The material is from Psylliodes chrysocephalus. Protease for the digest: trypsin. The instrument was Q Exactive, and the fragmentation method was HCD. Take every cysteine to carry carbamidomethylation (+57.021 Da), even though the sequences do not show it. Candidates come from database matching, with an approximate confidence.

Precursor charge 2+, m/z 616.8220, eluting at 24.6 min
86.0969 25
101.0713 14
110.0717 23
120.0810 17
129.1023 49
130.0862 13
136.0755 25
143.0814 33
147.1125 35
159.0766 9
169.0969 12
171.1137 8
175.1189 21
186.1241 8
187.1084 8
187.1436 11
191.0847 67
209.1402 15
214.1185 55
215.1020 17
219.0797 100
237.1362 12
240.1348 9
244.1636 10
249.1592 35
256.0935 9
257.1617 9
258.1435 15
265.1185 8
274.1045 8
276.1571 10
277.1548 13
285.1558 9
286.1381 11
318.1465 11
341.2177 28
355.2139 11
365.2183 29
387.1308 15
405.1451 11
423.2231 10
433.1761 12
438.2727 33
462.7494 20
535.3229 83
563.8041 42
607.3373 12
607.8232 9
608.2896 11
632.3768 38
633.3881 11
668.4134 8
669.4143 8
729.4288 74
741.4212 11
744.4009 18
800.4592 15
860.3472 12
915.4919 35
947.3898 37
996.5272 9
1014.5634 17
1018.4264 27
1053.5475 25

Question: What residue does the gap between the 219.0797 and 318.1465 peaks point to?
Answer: Taking the difference yields 99.0668, in agreement with valine (V), residue mass 99.0684.

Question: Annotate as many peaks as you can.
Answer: 219.0797 b2, 535.3229 y5, 729.4288 y7, 191.0847 a2, 129.1023 y1-H2O, 632.3768 y6, 915.4919 y9, 147.1125 y1, 438.2727 y4, 365.2183 y7++, 341.2177 y3, 1014.5634 y10, 215.1020 VD internal, 800.4592 y8, 130.0862 y1-NH3, 433.1761 b4, 169.0969 AP internal, 286.1381 VDA internal, 318.1465 b3, 244.1636 y2, 187.1084 VD-CO internal

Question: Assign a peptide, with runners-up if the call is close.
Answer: SMVDAPPPPPPK
Assignment confidence: 99%
Further peaks fit a co-eluting peptide: GGVASCNYFEK [z=2] - 214.1185 b3, 276.1571 y2, 285.1558 b4, 423.2231 y3, 947.3898 y7, 1018.4264 y8